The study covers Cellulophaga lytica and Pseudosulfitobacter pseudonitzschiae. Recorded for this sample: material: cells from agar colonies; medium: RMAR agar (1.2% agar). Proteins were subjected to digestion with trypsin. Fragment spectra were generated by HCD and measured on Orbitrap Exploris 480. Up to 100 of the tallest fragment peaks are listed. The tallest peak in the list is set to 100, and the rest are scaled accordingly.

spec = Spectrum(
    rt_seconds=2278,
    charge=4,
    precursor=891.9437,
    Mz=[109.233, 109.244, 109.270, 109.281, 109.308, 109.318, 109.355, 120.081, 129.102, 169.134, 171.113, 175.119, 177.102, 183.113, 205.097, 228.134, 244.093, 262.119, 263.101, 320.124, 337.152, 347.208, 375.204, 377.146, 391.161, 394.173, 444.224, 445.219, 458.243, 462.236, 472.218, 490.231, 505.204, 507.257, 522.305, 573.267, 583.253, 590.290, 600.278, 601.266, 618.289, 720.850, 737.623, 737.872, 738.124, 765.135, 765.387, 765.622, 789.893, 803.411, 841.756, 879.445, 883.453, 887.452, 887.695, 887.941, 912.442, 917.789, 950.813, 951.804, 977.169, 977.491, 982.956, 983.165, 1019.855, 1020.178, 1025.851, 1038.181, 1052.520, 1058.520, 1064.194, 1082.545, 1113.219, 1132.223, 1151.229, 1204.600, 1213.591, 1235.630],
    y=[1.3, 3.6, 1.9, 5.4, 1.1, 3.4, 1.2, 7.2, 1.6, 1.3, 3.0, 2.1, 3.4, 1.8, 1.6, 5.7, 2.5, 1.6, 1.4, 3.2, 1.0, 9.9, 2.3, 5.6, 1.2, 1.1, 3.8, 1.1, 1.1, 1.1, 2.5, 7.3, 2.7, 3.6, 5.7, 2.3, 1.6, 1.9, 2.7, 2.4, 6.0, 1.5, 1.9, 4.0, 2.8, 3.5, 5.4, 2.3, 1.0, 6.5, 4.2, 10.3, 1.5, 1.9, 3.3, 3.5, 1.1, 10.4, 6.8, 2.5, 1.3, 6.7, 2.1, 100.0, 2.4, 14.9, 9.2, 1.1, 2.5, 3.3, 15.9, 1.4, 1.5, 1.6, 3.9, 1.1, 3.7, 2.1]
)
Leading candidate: LGGFDQPVDLDNIVEINRENGRQGFGSDAYLR
Probability correct: 90%
Other possibilities: -
Elemental formula: C154H238N46O52
Calculated monoisotopic mass: 3563.7393 Da
Precursor error: +1.8 ppm
Matched intensity: 72%
Cleavages seen: 15 of 31
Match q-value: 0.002
Observed mass: 3563.746 Da
Residues whose order the peaks leave open: I13-E19, N20-D28, A29-L31
Annotation: 120.081: imm. F, 171.113: b(2), 175.119: y(1), 177.102: int GF-CO, 205.097: int GF, 228.134: b(3), 244.093: int DQ, 262.119: int GGF, 263.101: int FD, 320.124: int GFD, 347.208: a(4), 375.204: b(4), 377.146: int GGFD, 391.161: int FDQ, 462.236: a(5), 472.218: b(5)-H2O, 490.231: b(5), 522.305: y(4), 600.278: b(6)-H2O, 601.266: b(6)-NH3, 618.289: b(6), 720.850: y(13)++, 765.387: y(20)+++, 803.411: y(21)+++, 841.756: y(22)+++, 879.445: y(23)+++, 887.452: precursor-H2O++++, 887.695: precursor-NH3++++, 887.941: precursor-NH3++++ isotope, 917.789: y(24)+++, 950.813: y(25)+++, 983.165: y(26)+++, 1025.851: y(27)+++, 1064.194: y(28)+++, 1082.545: y(19)-NH3++, 1113.219: y(29)+++, 1132.223: y(30)+++, 1151.229: y(31)+++, 1204.600: y(21)++